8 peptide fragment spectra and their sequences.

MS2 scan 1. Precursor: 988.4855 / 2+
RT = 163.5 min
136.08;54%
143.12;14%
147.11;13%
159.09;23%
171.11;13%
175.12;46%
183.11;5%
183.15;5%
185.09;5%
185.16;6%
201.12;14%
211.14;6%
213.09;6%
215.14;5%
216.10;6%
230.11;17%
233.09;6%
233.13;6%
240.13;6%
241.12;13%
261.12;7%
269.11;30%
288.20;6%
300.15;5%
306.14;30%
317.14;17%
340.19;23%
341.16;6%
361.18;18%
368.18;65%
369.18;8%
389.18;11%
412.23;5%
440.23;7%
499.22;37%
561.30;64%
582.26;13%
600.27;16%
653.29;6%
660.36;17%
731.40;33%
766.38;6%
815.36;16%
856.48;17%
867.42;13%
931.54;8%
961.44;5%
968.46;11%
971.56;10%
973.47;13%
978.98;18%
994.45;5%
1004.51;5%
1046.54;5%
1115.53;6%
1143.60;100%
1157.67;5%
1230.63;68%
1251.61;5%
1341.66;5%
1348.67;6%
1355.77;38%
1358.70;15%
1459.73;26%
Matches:
1) GDIVMTQSPDSLAVSLGER selected as M+1 | strong, 90%
Residues whose order the peaks leave open: G1-M5, D10-L12, S15-L16, G17-E18
Annotation:
136.08;54% <?>
143.12;14% <?>
147.11;13% <?>
159.09;23% <?>
171.11;13% <?>
175.12;46% <y1>
183.11;5% <?>
183.15;5% <?>
185.09;5% <?>
185.16;6% <?>
201.12;14% <?>
211.14;6% <?>
213.09;6% <?>
215.14;5% <?>
216.10;6% <?>
230.11;17% <?>
233.09;6% <?>
233.13;6% <?>
240.13;6% <?>
241.12;13% <?>
261.12;7% <?>
269.11;30% <?>
288.20;6% <?>
300.15;5% <int. LGE>
306.14;30% <?>
317.14;17% <int. TQS>
340.19;23% <?>
341.16;6% <?>
361.18;18% <y3>
368.18;65% <?>
369.18;8% <?>
389.18;11% <?>
412.23;5% <?>
440.23;7% <?>
499.22;37% <?>
561.30;64% <y5>
582.26;13% <?>
600.27;16% <?>
653.29;6% <?>
660.36;17% <y6>
731.40;33% <y7>
766.38;6% <?>
815.36;16% <b8-NH3>
856.48;17% <?>
867.42;13% <?>
931.54;8% <?>
961.44;5% <?>
968.46;11% <?>
971.56;10% <?>
973.47;13% <?>
978.98;18% <prec-H2O(2+)>
994.45;5% <?>
1004.51;5% <?>
1046.54;5% <y10>
1115.53;6% <?>
1143.60;100% <y11>
1157.67;5% <?>
1230.63;68% <y12>
1251.61;5% <?>
1341.66;5% <y13-NH3>
1348.67;6% <?>
1355.77;38% <?>
1358.70;15% <y13>
1459.73;26% <y14>

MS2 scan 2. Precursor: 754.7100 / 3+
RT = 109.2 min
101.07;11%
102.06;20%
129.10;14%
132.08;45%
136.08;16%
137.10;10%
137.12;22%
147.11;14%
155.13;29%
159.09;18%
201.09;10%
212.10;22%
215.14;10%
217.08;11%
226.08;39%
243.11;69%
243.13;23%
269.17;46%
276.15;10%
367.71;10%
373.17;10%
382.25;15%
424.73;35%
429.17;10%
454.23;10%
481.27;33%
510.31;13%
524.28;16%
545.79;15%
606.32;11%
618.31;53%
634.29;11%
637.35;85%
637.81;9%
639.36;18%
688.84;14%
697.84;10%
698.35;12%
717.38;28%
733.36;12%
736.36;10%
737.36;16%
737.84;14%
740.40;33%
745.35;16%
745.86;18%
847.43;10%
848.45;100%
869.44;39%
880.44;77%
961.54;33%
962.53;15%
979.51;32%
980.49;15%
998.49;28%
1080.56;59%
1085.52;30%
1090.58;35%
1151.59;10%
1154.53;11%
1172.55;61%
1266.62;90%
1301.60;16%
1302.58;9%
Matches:
1) (carb)-AGPISERNQDATVYVGGLDEK | strong, 90%
Mass error: +7.0 ppm | Residues whose order the peaks leave open: A1-N8, G16-D19
Annotation:
101.07;11% <imm. Q>
102.06;20% <imm. E>
129.10;14% <y1-H2O>
132.08;45% <?>
136.08;16% <imm. Y>
137.10;10% <?>
137.12;22% <?>
147.11;14% <y1>
155.13;29% <?>
159.09;18% <?>
201.09;10% <?>
212.10;22% <?>
215.14;10% <?>
217.08;11% <?>
226.08;39% <?>
243.11;69% <?>
243.13;23% <?>
269.17;46% <?>
276.15;10% <y2>
367.71;10% <?>
373.17;10% <y3-H2O>
382.25;15% <?>
424.73;35% <?>
429.17;10% <int. NQDA>
454.23;10% <?>
481.27;33% <?>
510.31;13% <?>
524.28;16% <?>
545.79;15% <?>
606.32;11% <?>
618.31;53% <y6>
634.29;11% <?>
637.35;85% <?>
637.81;9% <?>
639.36;18% <?>
688.84;14% <y13-H2O(2+)>
697.84;10% <y13(2+)>
698.35;12% <y13(2+) isotope>
717.38;28% <y7>
733.36;12% <?>
736.36;10% <?>
737.36;16% <b7-NH3>
737.84;14% <?>
740.40;33% <?>
745.35;16% <?>
745.86;18% <y14-H2O(2+)>
847.43;10% <?>
848.45;100% <?>
869.44;39% <?>
880.44;77% <y8>
961.54;33% <?>
962.53;15% <?>
979.51;32% <y9>
980.49;15% <?>
998.49;28% <?>
1080.56;59% <y10>
1085.52;30% <?>
1090.58;35% <?>
1151.59;10% <y11>
1154.53;11% <?>
1172.55;61% <?>
1266.62;90% <y12>
1301.60;16% <?>
1302.58;9% <?>

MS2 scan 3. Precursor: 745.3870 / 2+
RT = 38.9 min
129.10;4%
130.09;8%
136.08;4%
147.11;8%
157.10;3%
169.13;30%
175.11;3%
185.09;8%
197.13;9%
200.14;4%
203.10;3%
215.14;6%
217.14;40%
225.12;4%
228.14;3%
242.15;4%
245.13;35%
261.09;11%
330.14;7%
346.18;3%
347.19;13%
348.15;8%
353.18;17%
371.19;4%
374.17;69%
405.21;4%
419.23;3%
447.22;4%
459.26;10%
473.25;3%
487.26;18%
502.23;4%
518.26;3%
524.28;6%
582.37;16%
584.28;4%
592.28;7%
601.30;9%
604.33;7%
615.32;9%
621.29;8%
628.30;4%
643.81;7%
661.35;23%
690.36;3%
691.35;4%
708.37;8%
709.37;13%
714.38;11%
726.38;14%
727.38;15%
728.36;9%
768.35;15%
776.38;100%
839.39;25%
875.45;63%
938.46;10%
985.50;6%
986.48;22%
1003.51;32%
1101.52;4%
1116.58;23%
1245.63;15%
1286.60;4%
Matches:
1) LMEIQVN(deam)GGTVAEK | strong, 90%
Mass error: +6.7 ppm | Residues whose order the peaks leave open: L1-M2, G9-V11, A12-E13
Annotation:
129.10;4% <y1-H2O>
130.09;8% <y1-NH3>
136.08;4% <?>
147.11;8% <y1>
157.10;3% <?>
169.13;30% <?>
175.11;3% <?>
185.09;8% <?>
197.13;9% <?>
200.14;4% <int. QV-CO>
203.10;3% <?>
215.14;6% <?>
217.14;40% <a2>
225.12;4% <?>
228.14;3% <int. QV>
242.15;4% <int. IQ>
245.13;35% <b2>
261.09;11% <int. ME>
330.14;7% <?>
346.18;3% <a3>
347.19;13% <y3>
348.15;8% <?>
353.18;17% <int. EIQ-H2O>
371.19;4% <int. EIQ>
374.17;69% <b3>
405.21;4% <?>
419.23;3% <?>
447.22;4% <?>
459.26;10% <a4>
473.25;3% <?>
487.26;18% <b4>
502.23;4% <int. MEIQ>
518.26;3% <?>
524.28;6% <?>
582.37;16% <?>
584.28;4% <?>
592.28;7% <?>
601.30;9% <?>
604.33;7% <y6>
615.32;9% <b5>
621.29;8% <?>
628.30;4% <?>
643.81;7% <?>
661.35;23% <y7>
690.36;3% <?>
691.35;4% <?>
708.37;8% <?>
709.37;13% <?>
714.38;11% <b6>
726.38;14% <?>
727.38;15% <?>
728.36;9% <?>
768.35;15% <?>
776.38;100% <y8>
839.39;25% <?>
875.45;63% <y9>
938.46;10% <?>
985.50;6% <y10-H2O>
986.48;22% <y10-NH3>
1003.51;32% <y10>
1101.52;4% <?>
1116.58;23% <y11>
1245.63;15% <y12>
1286.60;4% <?>

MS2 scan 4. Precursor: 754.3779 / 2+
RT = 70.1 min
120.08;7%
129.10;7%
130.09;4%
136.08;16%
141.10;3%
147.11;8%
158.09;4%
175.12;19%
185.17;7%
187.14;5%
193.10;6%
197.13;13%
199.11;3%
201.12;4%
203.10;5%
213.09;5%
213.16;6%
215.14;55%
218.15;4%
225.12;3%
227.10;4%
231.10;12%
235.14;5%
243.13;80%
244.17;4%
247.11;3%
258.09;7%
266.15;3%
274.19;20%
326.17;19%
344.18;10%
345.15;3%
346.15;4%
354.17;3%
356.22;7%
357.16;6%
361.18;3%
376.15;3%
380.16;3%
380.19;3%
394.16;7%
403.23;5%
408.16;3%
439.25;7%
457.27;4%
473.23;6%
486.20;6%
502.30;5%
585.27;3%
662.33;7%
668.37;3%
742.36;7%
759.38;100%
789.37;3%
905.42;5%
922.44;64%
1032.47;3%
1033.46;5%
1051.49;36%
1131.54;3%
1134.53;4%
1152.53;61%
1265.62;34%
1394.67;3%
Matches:
1) LEITEYPC(cam)VEVR | very strong, 99%
Mass error: +1.6 ppm | Residues whose order the peaks leave open: none
Annotation:
120.08;7% <?>
129.10;7% <?>
130.09;4% <?>
136.08;16% <imm. Y>
141.10;3% <?>
147.11;8% <?>
158.09;4% <y1-NH3>
175.12;19% <y1>
185.17;7% <?>
187.14;5% <?>
193.10;6% <?>
197.13;13% <?>
199.11;3% <?>
201.12;4% <?>
203.10;5% <int. TE-CO>
213.09;5% <int. TE-H2O>
213.16;6% <?>
215.14;55% <a2>
218.15;4% <?>
225.12;3% <b2-H2O>
227.10;4% <?>
231.10;12% <int. TE>
235.14;5% <?>
243.13;80% <b2>
244.17;4% <?>
247.11;3% <?>
258.09;7% <int. PC(cam)>
266.15;3% <?>
274.19;20% <y2>
326.17;19% <int. EIT-H2O>
344.18;10% <int. EIT>
345.15;3% <?>
346.15;4% <?>
354.17;3% <?>
356.22;7% <b3>
357.16;6% <int. PC(cam)V>
361.18;3% <?>
376.15;3% <int. TEY-H2O>
380.16;3% <?>
380.19;3% <y6(2+)>
394.16;7% <int. TEY>
403.23;5% <y3>
408.16;3% <?>
439.25;7% <b4-H2O>
457.27;4% <b4>
473.23;6% <int. EITE>
486.20;6% <int. PC(cam)VE>
502.30;5% <y4>
585.27;3% <int. PC(cam)VEV>
662.33;7% <y5>
668.37;3% <?>
742.36;7% <y6-NH3>
759.38;100% <y6>
789.37;3% <?>
905.42;5% <y7-NH3>
922.44;64% <y7>
1032.47;3% <?>
1033.46;5% <?>
1051.49;36% <y8>
1131.54;3% <?>
1134.53;4% <y9-H2O>
1152.53;61% <y9>
1265.62;34% <y10>
1394.67;3% <y11>

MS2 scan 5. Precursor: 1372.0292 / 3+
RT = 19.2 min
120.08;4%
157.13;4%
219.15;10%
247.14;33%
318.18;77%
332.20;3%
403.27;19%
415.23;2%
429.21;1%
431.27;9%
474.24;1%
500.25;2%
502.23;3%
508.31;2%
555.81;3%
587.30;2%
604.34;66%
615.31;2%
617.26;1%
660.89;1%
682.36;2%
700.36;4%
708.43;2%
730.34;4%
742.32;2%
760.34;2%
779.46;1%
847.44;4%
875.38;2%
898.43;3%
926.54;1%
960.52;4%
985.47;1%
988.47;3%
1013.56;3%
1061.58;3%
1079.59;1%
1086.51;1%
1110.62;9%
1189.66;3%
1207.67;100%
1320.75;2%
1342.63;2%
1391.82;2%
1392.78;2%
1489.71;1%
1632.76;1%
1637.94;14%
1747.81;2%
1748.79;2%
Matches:
1) RGLTFQQNASSMC(cam)VPDQDTAIRVFAIPPSFASIFLTK | strong, 90%
Mass error: -3.8 ppm | Residues whose order the peaks leave open: R1-R22, V23-A25, S32-I33, F34-K37
Annotation:
120.08;4% <imm. F>
157.13;4% <?>
219.15;10% <int. VF-CO>
247.14;33% <int. VF>
318.18;77% <int. VFA>
332.20;3% <int. FAI>
403.27;19% <?>
415.23;2% <?>
429.21;1% <int. PPSF>
431.27;9% <int. VFAI>
474.24;1% <?>
500.25;2% <b9-NH3(2+)>
502.23;3% <?>
508.31;2% <y4>
555.81;3% <y10(2+)>
587.30;2% <?>
604.34;66% <y11(2+)>
615.31;2% <?>
617.26;1% <?>
660.89;1% <y12(2+)>
682.36;2% <?>
700.36;4% <?>
708.43;2% <y6>
730.34;4% <?>
742.32;2% <?>
760.34;2% <?>
779.46;1% <y7>
847.44;4% <?>
875.38;2% <?>
898.43;3% <?>
926.54;1% <y8>
960.52;4% <?>
985.47;1% <?>
988.47;3% <?>
1013.56;3% <y9>
1061.58;3% <?>
1079.59;1% <?>
1086.51;1% <?>
1110.62;9% <y10>
1189.66;3% <y11-H2O>
1207.67;100% <y11>
1320.75;2% <y12>
1342.63;2% <?>
1391.82;2% <?>
1392.78;2% <?>
1489.71;1% <?>
1632.76;1% <?>
1637.94;14% <y15>
1747.81;2% <?>
1748.79;2% <?>

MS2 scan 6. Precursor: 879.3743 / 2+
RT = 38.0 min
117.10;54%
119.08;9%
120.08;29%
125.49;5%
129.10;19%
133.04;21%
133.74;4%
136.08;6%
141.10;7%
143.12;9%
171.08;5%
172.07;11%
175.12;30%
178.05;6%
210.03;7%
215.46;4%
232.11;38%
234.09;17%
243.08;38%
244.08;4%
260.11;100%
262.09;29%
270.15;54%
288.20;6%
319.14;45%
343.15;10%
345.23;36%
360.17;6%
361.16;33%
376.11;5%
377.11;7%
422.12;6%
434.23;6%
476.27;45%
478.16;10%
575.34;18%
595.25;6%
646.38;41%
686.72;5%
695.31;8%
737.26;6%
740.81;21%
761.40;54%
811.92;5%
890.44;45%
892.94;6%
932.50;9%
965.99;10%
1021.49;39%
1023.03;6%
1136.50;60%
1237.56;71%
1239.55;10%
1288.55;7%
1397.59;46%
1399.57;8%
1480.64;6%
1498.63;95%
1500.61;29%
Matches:
1) VC(cam)TC(cam)TDMEDAVMGLR | very strong, 99%
Mass error: +5.0 ppm | Residues whose order the peaks leave open: V1-C2
Annotation:
117.10;54% <?>
119.08;9% <?>
120.08;29% <?>
125.49;5% <?>
129.10;19% <?>
133.04;21% <imm. C(cam)>
133.74;4% <?>
136.08;6% <?>
141.10;7% <?>
143.12;9% <?>
171.08;5% <?>
172.07;11% <?>
175.12;30% <y1>
178.05;6% <?>
210.03;7% <?>
215.46;4% <?>
232.11;38% <a2>
234.09;17% <int. C(cam)T-CO>
243.08;38% <?>
244.08;4% <int. C(cam)T-H2O>
260.11;100% <b2>
262.09;29% <int. C(cam)T>
270.15;54% <?>
288.20;6% <y2>
319.14;45% <?>
343.15;10% <b3-H2O>
345.23;36% <y3>
360.17;6% <?>
361.16;33% <b3>
376.11;5% <?>
377.11;7% <int. C(cam)TD>
422.12;6% <int. C(cam)TC(cam)>
434.23;6% <?>
476.27;45% <y4>
478.16;10% <int. TC(cam)TD>
575.34;18% <y5>
595.25;6% <?>
646.38;41% <y6>
686.72;5% <?>
695.31;8% <?>
737.26;6% <b6>
740.81;21% <y13-H2O(2+)>
761.40;54% <y7>
811.92;5% <?>
890.44;45% <y8>
892.94;6% <?>
932.50;9% <?>
965.99;10% <?>
1021.49;39% <y9>
1023.03;6% <?>
1136.50;60% <y10>
1237.56;71% <y11>
1239.55;10% <?>
1288.55;7% <?>
1397.59;46% <y12>
1399.57;8% <?>
1480.64;6% <y13-H2O>
1498.63;95% <y13>
1500.61;29% <?>

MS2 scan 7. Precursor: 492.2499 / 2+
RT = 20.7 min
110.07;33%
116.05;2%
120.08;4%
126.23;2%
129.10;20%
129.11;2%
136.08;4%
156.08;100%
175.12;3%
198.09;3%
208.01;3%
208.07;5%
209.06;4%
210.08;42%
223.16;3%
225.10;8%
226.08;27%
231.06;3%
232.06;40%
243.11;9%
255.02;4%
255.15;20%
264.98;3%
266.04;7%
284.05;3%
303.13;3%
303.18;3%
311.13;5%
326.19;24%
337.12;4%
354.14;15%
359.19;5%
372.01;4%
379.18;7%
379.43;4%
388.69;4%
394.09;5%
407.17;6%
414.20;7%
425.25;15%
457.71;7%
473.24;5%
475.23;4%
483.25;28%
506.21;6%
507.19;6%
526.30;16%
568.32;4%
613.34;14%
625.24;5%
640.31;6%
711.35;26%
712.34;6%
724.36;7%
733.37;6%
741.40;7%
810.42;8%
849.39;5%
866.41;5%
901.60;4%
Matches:
1) QNQSTVAVH | strong, 90%
Mass error: +2.1 ppm | Residues whose order the peaks leave open: Q1-N2
Annotation:
110.07;33% <imm. H>
116.05;2% <?>
120.08;4% <?>
126.23;2% <?>
129.10;20% <?>
129.11;2% <?>
136.08;4% <?>
156.08;100% <y1>
175.12;3% <?>
198.09;3% <?>
208.01;3% <?>
208.07;5% <?>
209.06;4% <?>
210.08;42% <?>
223.16;3% <?>
225.10;8% <b2-H2O>
226.08;27% <b2-NH3>
231.06;3% <?>
232.06;40% <?>
243.11;9% <b2>
255.02;4% <?>
255.15;20% <y2>
264.98;3% <?>
266.04;7% <?>
284.05;3% <?>
303.13;3% <?>
303.18;3% <?>
311.13;5% <?>
326.19;24% <y3>
337.12;4% <?>
354.14;15% <b3-NH3>
359.19;5% <int. STVA>
372.01;4% <?>
379.18;7% <?>
379.43;4% <?>
388.69;4% <?>
394.09;5% <?>
407.17;6% <?>
414.20;7% <?>
425.25;15% <y4>
457.71;7% <?>
473.24;5% <?>
475.23;4% <?>
483.25;28% <prec-H2O(2+)>
506.21;6% <?>
507.19;6% <?>
526.30;16% <y5>
568.32;4% <?>
613.34;14% <y6>
625.24;5% <?>
640.31;6% <b6-H2O>
711.35;26% <b7-H2O>
712.34;6% <b7-NH3>
724.36;7% <y7-NH3>
733.37;6% <?>
741.40;7% <y7>
810.42;8% <b8-H2O>
849.39;5% <?>
866.41;5% <?>
901.60;4% <?>

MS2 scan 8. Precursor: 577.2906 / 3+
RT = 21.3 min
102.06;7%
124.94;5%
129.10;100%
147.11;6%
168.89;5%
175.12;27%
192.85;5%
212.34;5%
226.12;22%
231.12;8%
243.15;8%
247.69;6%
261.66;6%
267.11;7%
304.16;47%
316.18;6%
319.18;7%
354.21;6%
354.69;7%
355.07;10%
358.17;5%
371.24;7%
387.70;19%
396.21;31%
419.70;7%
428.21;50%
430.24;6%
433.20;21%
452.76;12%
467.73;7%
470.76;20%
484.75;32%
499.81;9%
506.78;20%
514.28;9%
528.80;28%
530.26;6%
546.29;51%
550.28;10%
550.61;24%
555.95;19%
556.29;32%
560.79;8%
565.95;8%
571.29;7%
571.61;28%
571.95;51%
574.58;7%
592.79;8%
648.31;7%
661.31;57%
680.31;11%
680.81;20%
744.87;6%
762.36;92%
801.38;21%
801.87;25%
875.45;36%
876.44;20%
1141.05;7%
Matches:
1) KNKHEAM(ox)ITDLEER | very strong, 99%
Mass error: +2.0 ppm | Residues whose order the peaks leave open: H4-E5
Annotation:
102.06;7% <imm. E>
124.94;5% <?>
129.10;100% <?>
147.11;6% <?>
168.89;5% <?>
175.12;27% <y1>
192.85;5% <?>
212.34;5% <?>
226.12;22% <b2-NH3>
231.12;8% <?>
243.15;8% <b2>
247.69;6% <?>
261.66;6% <?>
267.11;7% <int. HE>
304.16;47% <y2>
316.18;6% <?>
319.18;7% <b5(2+)>
354.21;6% <b3-NH3>
354.69;7% <b6(2+)>
355.07;10% <?>
358.17;5% <?>
371.24;7% <b3>
387.70;19% <?>
396.21;31% <?>
419.70;7% <b7-NH3(2+)>
428.21;50% <b7(2+)>
430.24;6% <?>
433.20;21% <y3>
452.76;12% <?>
467.73;7% <?>
470.76;20% <?>
484.75;32% <b8(2+)>
499.81;9% <?>
506.78;20% <?>
514.28;9% <?>
528.80;28% <?>
530.26;6% <?>
546.29;51% <y4>
550.28;10% <?>
550.61;24% <?>
555.95;19% <prec-CH4SO(3+)>
556.29;32% <prec-CH4SO(3+) isotope>
560.79;8% <?>
565.95;8% <?>
571.29;7% <prec-H2O(3+)>
571.61;28% <prec-NH3(3+)>
571.95;51% <prec-NH3(3+) isotope>
574.58;7% <?>
592.79;8% <b10(2+)>
648.31;7% <y11-CH4SO(2+)>
661.31;57% <y5>
680.31;11% <y11(2+)>
680.81;20% <?>
744.87;6% <?>
762.36;92% <y6>
801.38;21% <y13(2+)>
801.87;25% <?>
875.45;36% <y7>
876.44;20% <?>
1141.05;7% <?>

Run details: Origin (species): Homo sapiens. The peptide ions were fragmented by HCD.